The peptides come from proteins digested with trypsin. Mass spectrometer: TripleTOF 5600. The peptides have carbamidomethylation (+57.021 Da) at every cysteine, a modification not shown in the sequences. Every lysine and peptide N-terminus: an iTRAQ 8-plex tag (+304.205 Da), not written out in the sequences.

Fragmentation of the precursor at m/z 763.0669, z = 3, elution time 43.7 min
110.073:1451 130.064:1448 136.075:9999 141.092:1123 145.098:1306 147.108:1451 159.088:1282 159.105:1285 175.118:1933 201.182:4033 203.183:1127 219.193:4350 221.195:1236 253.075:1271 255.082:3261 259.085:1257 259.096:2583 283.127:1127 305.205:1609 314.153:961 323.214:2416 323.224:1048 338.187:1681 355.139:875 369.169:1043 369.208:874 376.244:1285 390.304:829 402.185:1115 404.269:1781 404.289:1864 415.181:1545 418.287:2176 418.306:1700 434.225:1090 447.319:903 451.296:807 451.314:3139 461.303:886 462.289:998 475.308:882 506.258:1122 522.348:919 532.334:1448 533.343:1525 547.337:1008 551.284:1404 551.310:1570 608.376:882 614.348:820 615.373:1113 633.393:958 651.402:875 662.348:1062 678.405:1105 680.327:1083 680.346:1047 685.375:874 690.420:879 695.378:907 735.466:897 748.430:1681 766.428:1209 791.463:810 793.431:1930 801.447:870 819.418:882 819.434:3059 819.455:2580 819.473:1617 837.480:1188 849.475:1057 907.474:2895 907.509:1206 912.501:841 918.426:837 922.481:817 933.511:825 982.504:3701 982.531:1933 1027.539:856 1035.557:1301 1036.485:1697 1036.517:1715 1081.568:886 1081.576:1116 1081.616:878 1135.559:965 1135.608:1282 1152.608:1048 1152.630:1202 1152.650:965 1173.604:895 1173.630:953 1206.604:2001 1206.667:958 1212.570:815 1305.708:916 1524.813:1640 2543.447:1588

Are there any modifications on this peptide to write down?
Negative.

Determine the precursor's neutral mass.
A neutral mass of 2286.179 Da follows from (m/z − 1.00728) × 3.

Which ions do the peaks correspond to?
y_1 +R 175.118; y_2 +Y 338.187; y_4 +NV 551.284; y_5 +E 680.327; y_6 +L 793.431; y_7 +N 907.474; y_8 +E 1036.517; y_9 +V 1135.559; y_10 +A 1206.604; b_3 +LSQ 633.393; b_4 +G 690.420; b_5 +E 819.455; b_6 +Y 982.504; b_7 +V 1081.576; b_8 +A 1152.630; b_3-H2O 615.373; b_5-H2O 801.447; b_8-NH3 1135.608; a_1 390.304; a_5 791.463; imm. Y 136.075

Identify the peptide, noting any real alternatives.
LSQGEYVAVENLENVYR (confidence 99%)

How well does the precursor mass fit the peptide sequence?
The m/z calculates to 763.0672, so the error is -0.4 ppm.

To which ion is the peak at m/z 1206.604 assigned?
m/z 1206.604 corresponds to y_10, i.e. the last 10 residues (AVENLENVYR), charge 1+.

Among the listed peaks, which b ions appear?
b3, b4, b5, b6, b7 and b8.

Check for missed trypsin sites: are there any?
There are none.